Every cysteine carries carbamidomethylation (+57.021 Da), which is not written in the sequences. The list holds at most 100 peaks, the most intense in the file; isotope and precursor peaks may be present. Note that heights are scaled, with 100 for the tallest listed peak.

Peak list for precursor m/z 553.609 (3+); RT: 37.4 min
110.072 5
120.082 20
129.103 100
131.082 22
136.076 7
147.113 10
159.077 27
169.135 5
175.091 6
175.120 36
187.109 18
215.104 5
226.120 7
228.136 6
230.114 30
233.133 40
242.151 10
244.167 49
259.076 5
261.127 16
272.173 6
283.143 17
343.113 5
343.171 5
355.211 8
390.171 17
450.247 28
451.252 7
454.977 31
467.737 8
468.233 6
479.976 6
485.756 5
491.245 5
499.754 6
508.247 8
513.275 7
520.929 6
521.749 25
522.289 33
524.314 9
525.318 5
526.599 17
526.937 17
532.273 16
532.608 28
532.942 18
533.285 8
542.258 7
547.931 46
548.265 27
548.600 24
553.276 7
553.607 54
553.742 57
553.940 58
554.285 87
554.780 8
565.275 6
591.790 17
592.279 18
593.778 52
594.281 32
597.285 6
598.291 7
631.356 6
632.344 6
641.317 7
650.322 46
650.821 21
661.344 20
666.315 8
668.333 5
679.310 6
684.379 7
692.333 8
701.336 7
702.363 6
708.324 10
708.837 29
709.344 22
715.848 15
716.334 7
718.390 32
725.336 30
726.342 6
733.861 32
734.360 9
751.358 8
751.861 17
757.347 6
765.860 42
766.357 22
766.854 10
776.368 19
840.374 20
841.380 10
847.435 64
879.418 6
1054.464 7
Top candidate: KNSFKDVDQM(+15.99)FQR (99%)
Theoretical neutral mass: 1657.7882 Da; Cleavages seen: 9 of 12; Protein: Guanylate-binding protein 2 (GBP2, P32456); Taxon: Homo sapiens; Residues whose order the peaks leave open: S3-F4, D6-V7, F11-Q12
Annotated peaks: [(553.940, "prec³⁺ 13C"), (553.607, "prec³⁺"), (547.931, "prec-NH3³⁺"), (765.860, "y12²⁺"), (175.120, "y1"), (733.861, "y12-CH4SO²⁺"), (725.336, "y5"), (708.837, "y11²⁺"), (450.247, "y3"), (532.608, "prec-CH4SO³⁺ 13C"), (548.265, "prec-NH3³⁺ 13C"), (548.600, "prec-NH3³⁺ 13C2"), (709.344, "y11²⁺ 13C"), (766.357, "y12²⁺ 13C"), (120.082, "imm(F)"), (840.374, "y6"), (661.344, "y5-CH4SO"), (776.368, "y6-CH4SO"), (532.942, "prec-CH4SO³⁺ 13C2"), (591.790, "y9²⁺"), (532.273, "prec-CH4SO³⁺"), (708.324, "y5-NH3"), (766.854, "y12²⁺ 13C2"), (841.380, "y6 13C"), (734.360, "y12-CH4SO²⁺ 13C"), (467.737, "b8²⁺"), (533.285, "y4-CH4SO"), (451.252, "y3 13C"), (226.120, "b2-NH3"), (1054.464, "y8"), (597.285, "y4"), (726.342, "y5 13C"), (702.363, "b6-H2O"), (757.347, "y12-NH3²⁺")]

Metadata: This one is from Homo sapiens. Fragmented by HCD.